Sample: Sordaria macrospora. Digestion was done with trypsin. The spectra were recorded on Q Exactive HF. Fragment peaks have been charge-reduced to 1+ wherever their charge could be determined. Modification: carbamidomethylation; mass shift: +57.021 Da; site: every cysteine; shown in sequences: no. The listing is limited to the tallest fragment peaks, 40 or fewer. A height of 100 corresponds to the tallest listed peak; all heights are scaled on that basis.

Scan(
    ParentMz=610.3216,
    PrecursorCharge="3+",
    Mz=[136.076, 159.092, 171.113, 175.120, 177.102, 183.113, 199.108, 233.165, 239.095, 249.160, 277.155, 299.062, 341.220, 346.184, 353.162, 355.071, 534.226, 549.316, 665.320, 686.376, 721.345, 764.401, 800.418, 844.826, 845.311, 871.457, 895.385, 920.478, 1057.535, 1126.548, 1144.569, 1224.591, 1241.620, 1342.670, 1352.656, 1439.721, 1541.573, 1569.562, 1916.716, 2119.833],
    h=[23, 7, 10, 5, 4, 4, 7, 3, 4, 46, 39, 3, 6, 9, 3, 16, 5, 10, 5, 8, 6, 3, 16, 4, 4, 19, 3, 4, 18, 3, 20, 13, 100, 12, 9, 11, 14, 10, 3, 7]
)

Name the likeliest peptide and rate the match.
IYIPTPSWANHGAVFR (99%)

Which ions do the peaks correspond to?
immonium Y at 136.076 | immonium W at 159.092 | internal AV at 171.113 | y1 at 175.120 | internal PT at 199.108 | a2 at 249.160 | b2 at 277.155 | y5 at 549.316 | y6 at 686.376 | y7 at 800.418 | y8 at 871.457 | y9 at 1057.535 | y10 at 1144.569 | y11-17 at 1224.591 | y11 at 1241.620 | y12 at 1342.670 | y13 at 1439.721